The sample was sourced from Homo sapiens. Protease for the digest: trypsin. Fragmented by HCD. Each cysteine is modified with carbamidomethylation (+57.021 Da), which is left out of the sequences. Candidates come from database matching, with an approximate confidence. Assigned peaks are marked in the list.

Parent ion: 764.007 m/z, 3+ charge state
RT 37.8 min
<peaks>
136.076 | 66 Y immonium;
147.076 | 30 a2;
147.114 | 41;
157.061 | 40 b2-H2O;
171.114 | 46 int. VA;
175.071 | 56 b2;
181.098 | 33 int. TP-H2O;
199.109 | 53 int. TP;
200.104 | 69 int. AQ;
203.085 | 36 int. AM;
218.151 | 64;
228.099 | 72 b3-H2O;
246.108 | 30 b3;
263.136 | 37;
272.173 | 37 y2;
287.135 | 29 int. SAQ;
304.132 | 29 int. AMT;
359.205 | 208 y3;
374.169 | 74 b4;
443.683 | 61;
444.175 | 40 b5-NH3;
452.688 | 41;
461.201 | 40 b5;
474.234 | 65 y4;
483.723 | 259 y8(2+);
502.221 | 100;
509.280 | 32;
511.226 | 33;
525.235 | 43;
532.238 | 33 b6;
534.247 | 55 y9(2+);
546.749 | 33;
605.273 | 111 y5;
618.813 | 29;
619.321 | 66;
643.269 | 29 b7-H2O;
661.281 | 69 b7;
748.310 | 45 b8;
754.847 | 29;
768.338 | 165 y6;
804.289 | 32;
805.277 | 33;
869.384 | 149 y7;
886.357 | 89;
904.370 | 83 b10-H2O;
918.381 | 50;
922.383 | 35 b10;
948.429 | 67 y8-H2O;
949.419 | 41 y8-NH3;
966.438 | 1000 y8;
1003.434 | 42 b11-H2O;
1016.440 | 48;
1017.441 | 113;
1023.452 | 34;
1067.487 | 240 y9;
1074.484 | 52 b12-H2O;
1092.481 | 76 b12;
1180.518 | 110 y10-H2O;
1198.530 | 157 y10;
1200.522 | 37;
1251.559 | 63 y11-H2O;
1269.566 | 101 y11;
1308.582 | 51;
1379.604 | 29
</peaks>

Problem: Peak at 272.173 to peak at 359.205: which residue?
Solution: The match is serine (S): gap 87.032, residue mass 87.032.

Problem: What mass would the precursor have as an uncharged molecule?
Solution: It comes to 2288.999 Da, via (m/z − 1.00728) × 3.

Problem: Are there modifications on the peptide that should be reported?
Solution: Negative.

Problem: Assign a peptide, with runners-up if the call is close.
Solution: {"SSAQSAESSSVAMTPTYMDSPR": 0.99}

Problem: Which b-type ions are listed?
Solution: b2, b3, b4, b5, b6, b7, b8, b10 and b12.

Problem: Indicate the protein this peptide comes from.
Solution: GATOR1 complex protein DEPDC5 (DEPDC5, O75140), residues 1066 to 1087.